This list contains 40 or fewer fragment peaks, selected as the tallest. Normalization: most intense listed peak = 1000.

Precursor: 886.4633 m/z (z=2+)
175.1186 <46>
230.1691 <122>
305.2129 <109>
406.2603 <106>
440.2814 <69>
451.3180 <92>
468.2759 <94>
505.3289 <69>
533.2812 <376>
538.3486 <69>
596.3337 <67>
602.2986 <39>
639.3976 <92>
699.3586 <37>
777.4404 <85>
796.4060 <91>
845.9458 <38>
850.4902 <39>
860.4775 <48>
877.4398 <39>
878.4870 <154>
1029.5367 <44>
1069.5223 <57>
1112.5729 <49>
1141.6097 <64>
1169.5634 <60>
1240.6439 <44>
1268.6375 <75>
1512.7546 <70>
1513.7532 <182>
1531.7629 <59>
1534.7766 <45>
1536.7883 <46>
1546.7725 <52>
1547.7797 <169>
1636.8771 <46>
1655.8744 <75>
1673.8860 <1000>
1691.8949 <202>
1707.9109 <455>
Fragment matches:
- 305.2129: tag ion
- 440.2814: a1
- 451.3180: y1
- 468.2759: b1
- 538.3486: y2
- 596.3337: b2
- 639.3976: y3
- 1069.5223: b6-64
- 1240.6439: y8-64
Match: [TMTpro]-YQM[Oxidation]NFETSK[TMTpro]
Match probability: 90%
PTMs: a TMTpro tag on the N-terminus, oxidation on M3 and a TMTpro tag on K9; Calculated monoisotopic mass: 1770.9108 Da; Precursor mass error: +0.7 ppm; Share of listed intensity explained: 15%; Backbone bonds with an ion: 5 of 8; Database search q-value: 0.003; From protein: Non-selective voltage-gated ion channel VDAC1 (Vdac1, Q60932); Location: 166-174; Taxon: Mus musculus

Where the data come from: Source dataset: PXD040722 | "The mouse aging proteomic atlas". organism=Mus musculus. Sample details: strain: C57BL/6J; genotype: wild type; mixed in run: ages 6, 15, 24 and 30 months. Enzymatic digestion was performed using trypsin. The instrument in this experiment was Orbitrap Fusion Lumos.